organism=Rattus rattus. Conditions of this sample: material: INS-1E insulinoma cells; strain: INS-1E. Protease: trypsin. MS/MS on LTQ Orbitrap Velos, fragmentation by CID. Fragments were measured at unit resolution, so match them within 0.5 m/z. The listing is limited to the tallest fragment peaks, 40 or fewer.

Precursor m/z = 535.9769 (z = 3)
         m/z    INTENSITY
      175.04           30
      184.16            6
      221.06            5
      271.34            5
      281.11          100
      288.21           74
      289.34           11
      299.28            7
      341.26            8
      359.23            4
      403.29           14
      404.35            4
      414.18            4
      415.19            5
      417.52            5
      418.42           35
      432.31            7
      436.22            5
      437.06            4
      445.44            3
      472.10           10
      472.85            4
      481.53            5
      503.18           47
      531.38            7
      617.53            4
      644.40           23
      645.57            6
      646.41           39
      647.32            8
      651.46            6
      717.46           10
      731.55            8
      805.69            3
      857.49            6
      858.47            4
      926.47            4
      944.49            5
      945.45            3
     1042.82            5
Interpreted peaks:
m/z 175.04: y1+ +R
m/z 288.21: y2+ +L
m/z 403.29: y3+ +D
m/z 646.41: y6+ +DGA
m/z 717.46: y7+ +A
m/z 359.23: y7++
m/z 418.42: b1+ +[iTRAQ8plex]-L
m/z 644.40: b3+ +LL
m/z 731.55: b4+ +S
m/z 445.44: b6++ +GT
m/z 857.49: y9-H2O+
m/z 944.49: y10-H2O+
m/z 472.10: b7-H2O++
m/z 404.35: y3+ 13C
m/z 645.57: b3+ 13C
m/z 647.32: y6+ 13C
Assignment: [iTRAQ8plex]-LLLSGTADGADLR
Assignment confidence: high, 99%
Modifications: an iTRAQ 8-plex tag on the N-terminus; Intensity explained: 51%; Backbone bonds with an ion: 8 of 12; Protein: Ankyrin repeat domain-containing protein 17 (Ankrd17, A0A8I6AAR9); Protein positions: 138-150; Neutral mass: 1604.909 Da